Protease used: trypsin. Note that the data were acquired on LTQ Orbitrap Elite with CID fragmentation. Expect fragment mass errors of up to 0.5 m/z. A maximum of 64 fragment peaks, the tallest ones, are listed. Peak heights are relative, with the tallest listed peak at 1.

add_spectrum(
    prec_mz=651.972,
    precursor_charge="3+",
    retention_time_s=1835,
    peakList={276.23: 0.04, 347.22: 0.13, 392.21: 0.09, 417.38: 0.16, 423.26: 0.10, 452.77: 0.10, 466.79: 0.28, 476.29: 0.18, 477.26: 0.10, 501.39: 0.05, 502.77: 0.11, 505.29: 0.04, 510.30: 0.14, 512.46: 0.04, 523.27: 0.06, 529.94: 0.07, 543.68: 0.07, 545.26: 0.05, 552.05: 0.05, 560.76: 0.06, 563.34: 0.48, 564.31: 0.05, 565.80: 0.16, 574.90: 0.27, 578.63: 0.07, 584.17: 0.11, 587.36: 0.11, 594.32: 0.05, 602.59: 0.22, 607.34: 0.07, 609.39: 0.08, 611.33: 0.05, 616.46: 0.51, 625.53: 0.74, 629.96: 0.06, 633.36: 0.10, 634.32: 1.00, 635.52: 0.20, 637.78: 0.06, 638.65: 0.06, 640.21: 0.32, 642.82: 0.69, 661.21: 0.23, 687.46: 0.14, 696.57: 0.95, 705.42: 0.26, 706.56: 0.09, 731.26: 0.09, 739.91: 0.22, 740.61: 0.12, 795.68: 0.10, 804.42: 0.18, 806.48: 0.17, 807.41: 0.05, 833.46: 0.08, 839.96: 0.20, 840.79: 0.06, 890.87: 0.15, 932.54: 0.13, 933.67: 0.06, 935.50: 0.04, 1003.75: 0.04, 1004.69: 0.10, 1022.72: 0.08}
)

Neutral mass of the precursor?
1952.894 Da, which is the difference m/z − 1.00728 multiplied by 3.

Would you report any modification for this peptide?
No, there is none to report.

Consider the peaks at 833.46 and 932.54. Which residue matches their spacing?
Gap of 99.08 observed, consistent with residue mass 99.07 for valine (V).

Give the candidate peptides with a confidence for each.
* SVHEHGDAVSETAASEATR - high, 99%

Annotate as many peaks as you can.
276.23	y2
347.22	y3
476.29	y4
563.34	y5
634.32	y6
705.42	y7
806.48	y8
935.50	y9
833.46	b8
932.54	b9
466.79	b9++
510.30	b10++
574.90	b11++
625.53	b12++
696.57	b14++
739.91	b15++
804.42	b16++
839.96	b17++
545.26	y5-H2O
565.80	b11-H2O++
616.46	b12-H2O++
417.38	b8++ or b12+++
687.46	b14-H2O++ or y7-H2O
564.31	y5 isotope
706.56	y7 isotope
807.41	y8 isotope
933.67	b9 isotope